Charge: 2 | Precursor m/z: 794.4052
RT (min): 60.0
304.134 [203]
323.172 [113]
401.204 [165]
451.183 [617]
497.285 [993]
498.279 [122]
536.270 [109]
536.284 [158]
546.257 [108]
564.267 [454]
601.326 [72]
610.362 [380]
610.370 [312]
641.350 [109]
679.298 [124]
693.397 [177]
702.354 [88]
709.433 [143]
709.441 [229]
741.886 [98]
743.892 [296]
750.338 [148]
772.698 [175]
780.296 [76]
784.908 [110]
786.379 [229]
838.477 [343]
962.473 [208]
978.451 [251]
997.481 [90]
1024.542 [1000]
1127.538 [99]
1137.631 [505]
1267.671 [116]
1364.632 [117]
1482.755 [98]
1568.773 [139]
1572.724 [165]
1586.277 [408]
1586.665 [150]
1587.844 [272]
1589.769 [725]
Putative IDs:
#1 YSAEIN[+0.9840]AEVIPQPR - 99%
Modifications: deamidation on N6
Chemical formula: C70H110N18O24
Calculated monoisotopic mass: 1586.7940 Da
Mass error: +1.1 ppm
Intensity explained: 53%
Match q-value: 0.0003
Order not fixed by the main ion series: Y1-E4, P11-R14
Marked peaks:
304.134 [203] [b3-H2O]
323.172 [113] [internal PQP]
401.204 [165] [internal SAEI]
451.183 [617] [b4]
497.285 [993] [y4]
498.279 [122] [n/a]
536.270 [109] [a5]
536.284 [158] [n/a]
546.257 [108] [b5-H2O]
564.267 [454] [b5]
601.326 [72] [n/a]
610.362 [380] [n/a]
610.370 [312] [y5]
641.350 [109] [n/a]
679.298 [124] [b6]
693.397 [177] [n/a]
702.354 [88] [n/a]
709.433 [143] [y6]
709.441 [229] [n/a]
741.886 [98] [n/a]
743.892 [296] [n/a]
750.338 [148] [b7]
772.698 [175] [n/a]
780.296 [76] [n/a]
784.908 [110] [n/a]
786.379 [229] [n/a]
838.477 [343] [y7]
962.473 [208] [n/a]
978.451 [251] [b9]
997.481 [90] [n/a]
1024.542 [1000] [y9]
1127.538 [99] [n/a]
1137.631 [505] [y10]
1267.671 [116] [n/a]
1364.632 [117] [n/a]
1482.755 [98] [n/a]
1568.773 [139] [n/a]
1572.724 [165] [n/a]
1586.277 [408] [n/a]
1586.665 [150] [n/a]
1587.844 [272] [n/a]
1589.769 [725] [n/a]

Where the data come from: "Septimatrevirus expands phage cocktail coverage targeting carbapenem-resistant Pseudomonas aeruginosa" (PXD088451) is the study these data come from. Proteins were proteolysed with trypsin. Instrument for these spectra: timsTOF HT.